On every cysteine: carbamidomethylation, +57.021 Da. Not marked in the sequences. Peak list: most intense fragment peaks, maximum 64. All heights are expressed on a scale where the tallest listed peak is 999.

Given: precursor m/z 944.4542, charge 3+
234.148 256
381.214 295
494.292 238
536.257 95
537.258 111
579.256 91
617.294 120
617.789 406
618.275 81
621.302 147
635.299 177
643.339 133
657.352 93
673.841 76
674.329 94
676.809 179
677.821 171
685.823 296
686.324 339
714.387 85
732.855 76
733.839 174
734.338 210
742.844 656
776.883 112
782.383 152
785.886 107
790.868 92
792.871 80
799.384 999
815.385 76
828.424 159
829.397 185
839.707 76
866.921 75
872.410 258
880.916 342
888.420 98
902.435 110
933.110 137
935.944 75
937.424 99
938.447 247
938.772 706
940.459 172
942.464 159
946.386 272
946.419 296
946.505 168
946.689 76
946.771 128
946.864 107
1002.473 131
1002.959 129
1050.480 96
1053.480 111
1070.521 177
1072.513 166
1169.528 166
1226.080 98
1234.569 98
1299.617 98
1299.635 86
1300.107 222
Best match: IADNTKPDGEDITNLYQNNGYLFSK at M+1
Estimated confidence: good
Modifications: none; Formula: C124H188N32O44; Matched intensity: 51%; Cleavages seen: 13 of 24
Explained peaks: y2 = 234.148, y3 = 381.214, y4 = 494.292, y5 = 657.352, y6 = 714.387, y7 = 828.424, y8 = 942.464, y9 = 1070.521, y10 2+ = 617.294, y11 2+ = 673.841, b6 = 643.339, b12 2+ = 635.299, b13 2+ = 685.823, b14 2+ = 742.844, b15 2+ = 799.384, b16 2+ = 880.916, y9-NH3 = 1053.480, b13-H2O 2+ = 676.809, b14-H2O 2+ = 733.839, b14-NH3 2+ = 734.338, b15-NH3 2+ = 790.868, b16-NH3 2+ = 872.410, b17-H2O 2+ = 935.944, b19-NH3 2+ = 1050.480, p-NH3 3+ = 938.447, b13 2+ M+1 = 686.324

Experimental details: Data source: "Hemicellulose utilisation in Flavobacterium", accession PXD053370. The sample derives from Flavobacterium sp. F52. Conditions of this sample: strain: DSM2064 (UW101); material: whole cells; medium: minimal A medium with xyloglucan. The digestion used trypsin. Instrument for these spectra: Orbitrap Fusion.